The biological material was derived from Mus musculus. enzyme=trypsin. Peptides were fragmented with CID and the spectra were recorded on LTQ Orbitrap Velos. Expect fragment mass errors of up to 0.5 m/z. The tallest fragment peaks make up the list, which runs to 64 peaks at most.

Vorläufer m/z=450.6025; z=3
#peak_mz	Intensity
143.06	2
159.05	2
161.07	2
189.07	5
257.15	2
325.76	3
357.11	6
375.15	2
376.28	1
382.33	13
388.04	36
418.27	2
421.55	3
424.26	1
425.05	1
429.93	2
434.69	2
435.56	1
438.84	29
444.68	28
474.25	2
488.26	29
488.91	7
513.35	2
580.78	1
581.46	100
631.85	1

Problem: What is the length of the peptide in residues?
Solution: Residue count: 9.

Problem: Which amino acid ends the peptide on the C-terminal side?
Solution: K = lysine.

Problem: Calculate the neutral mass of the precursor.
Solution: 1348.786 Da, which is the difference m/z − 1.00728 multiplied by 3.

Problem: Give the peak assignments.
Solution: 382.33 = y4++, 438.84 = y5++ +I, 581.46 = y7++ +WV, 388.04 = y7+++, 421.55 = y8+++ +T, 189.07 = b2 +ST, 474.25 = b4 +WV, 357.11 = b3-H2O, 161.07 = a2, 488.26 = y6++ or b8++, 444.68 = precursor-H2O+++, 159.05 = Imm-W

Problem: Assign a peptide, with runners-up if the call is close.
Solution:
- STWVILHHK[TMT6plex] (confidence 0.99)

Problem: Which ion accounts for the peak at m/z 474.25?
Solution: Ion b4 is the peak at m/z 474.25: the first 4 residues (STWV), charge 1+.

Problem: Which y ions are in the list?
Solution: y4, y5, y7 and y8.